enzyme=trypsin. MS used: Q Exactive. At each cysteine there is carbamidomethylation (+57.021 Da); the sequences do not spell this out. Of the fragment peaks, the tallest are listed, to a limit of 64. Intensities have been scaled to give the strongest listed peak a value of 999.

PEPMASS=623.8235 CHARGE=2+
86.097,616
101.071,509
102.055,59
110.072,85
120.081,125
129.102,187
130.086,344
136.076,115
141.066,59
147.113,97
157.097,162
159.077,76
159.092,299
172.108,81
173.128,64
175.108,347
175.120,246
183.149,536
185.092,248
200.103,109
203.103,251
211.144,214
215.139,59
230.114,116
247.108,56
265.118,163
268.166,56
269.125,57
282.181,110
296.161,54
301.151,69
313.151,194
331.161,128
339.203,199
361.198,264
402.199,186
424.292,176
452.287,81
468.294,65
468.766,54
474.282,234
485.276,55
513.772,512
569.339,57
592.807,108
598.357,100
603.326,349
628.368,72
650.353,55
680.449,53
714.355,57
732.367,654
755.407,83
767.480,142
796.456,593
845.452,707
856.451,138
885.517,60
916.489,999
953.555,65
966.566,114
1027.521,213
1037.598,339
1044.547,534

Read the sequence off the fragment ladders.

In neutral form, the 2+ precursor at m/z 623.8235 has a mass of 1245.632 Da.

Beginning at water plus a proton (19.018), read the y ions from the C-terminus:
y1 175.120: +156.102 = R
y2 361.198: +186.078 = W
y3 474.282: +113.084 = L/I
y4 603.326: +129.044 = E
y5 732.367: +129.041 = E
y6 845.452: +113.085 = L/I
y7 916.489: +71.037 = A
y8 1044.547: +128.058 = Q
Remainder from the last y ion to MH+: 202.09 = tentatively A + M, or T + T, order unknown

With a proton (1.007) as the starting point, the b ladder from the N-terminus reads:
b2 203.103: +202.096 = tentatively A + M, or T + T, order unknown
b3 331.161: +128.058 = Q
b4 402.199: +71.038 = A

That gives <202.096>QALEELWR; these steps do not settle the rest. Any L could be I.

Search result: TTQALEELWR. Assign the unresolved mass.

The gap of 202.096 is TT, calculated 202.095.
The whole peptide comes to 1245.635 Da, against 1245.632 measured.

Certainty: very high, 99%
Fragment annotation:
Imm-L/I	86.097
Imm-Q	101.071
Imm-E	102.055
Imm-W	159.092
int. QA-CO	172.108
a2	175.108
y1	175.120
b2-H2O	185.092
int. QA	200.103
b2	203.103
int. TQ	230.114
int. TQA	301.151
b3-H2O	313.151
b3	331.161
y2	361.198
b4	402.199
y3	474.282
y8-H2O++	513.772
y4	603.326
y5-H2O	714.355
y5	732.367
y6	845.452
y7	916.489
y8-NH3	1027.521
y8	1044.547